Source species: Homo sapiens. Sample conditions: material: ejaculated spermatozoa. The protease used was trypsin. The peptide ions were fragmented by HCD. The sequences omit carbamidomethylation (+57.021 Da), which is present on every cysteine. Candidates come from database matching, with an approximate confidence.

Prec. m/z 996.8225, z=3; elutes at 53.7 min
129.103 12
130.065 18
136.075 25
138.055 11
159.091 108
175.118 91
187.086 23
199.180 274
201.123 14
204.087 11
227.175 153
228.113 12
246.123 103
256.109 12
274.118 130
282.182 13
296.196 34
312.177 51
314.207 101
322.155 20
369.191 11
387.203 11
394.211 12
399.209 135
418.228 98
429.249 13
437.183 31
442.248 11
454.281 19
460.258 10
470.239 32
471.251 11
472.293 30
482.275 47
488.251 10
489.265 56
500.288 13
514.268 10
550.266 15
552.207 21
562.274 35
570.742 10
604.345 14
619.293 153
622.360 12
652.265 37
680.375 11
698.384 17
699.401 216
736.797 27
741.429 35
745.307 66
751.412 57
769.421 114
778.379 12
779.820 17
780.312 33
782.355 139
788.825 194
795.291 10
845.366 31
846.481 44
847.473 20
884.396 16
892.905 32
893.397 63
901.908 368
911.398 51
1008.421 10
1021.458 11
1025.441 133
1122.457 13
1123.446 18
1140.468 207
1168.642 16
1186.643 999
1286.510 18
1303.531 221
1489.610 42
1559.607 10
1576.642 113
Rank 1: [Carbamyl]-AGIALNDNFVKLISWYDNEYGYSHR
Match probability: 0.90
Mods: carbamylation on the N-terminus | Elemental formula: C136H194N36O41 | Theoretical neutral mass: 2987.4202 Da | Matched intensity: 61% | Bond coverage: 14 of 24 | Source protein: Glyceraldehyde-3-phosphate dehydrogenase, testis-specific (GAPDHS, O14556) | Organism: Homo sapiens | Measured neutral mass: 2987.446 Da | Residues the ladder does not order: A1-K11
Annotated peaks:
136.075,imm Y
159.091,imm W
175.118,y1
199.180,int LI-CO
201.123,int IS
227.175,int LI
246.123,int SW-CO
256.109,int SW-H2O
274.118,int SW
296.196,int LIS-H2O
312.177,y2
314.207,int LIS
369.191,int ISW-H2O
387.203,int ISW
399.209,y3
437.183,int SWY
500.288,int LISW
550.266,int ISWY
552.207,int SWYD
562.274,y4
570.742,y9++
619.293,y5
652.265,y10++
698.384,b13-NH3++
736.797,y11-NH3++
745.307,y11++
779.820,y12-H2O++
780.312,y12-NH3++
782.355,y6
788.825,y12++
845.366,y13++
892.905,y14-H2O++
901.908,y14++
911.398,y7
1008.421,y8-NH3
1025.441,y8
1122.457,y9-H2O
1123.446,y9-NH3
1140.468,y9
1286.510,y10-NH3
1303.531,y10
1489.610,y11
1559.607,y12-NH3
1576.642,y12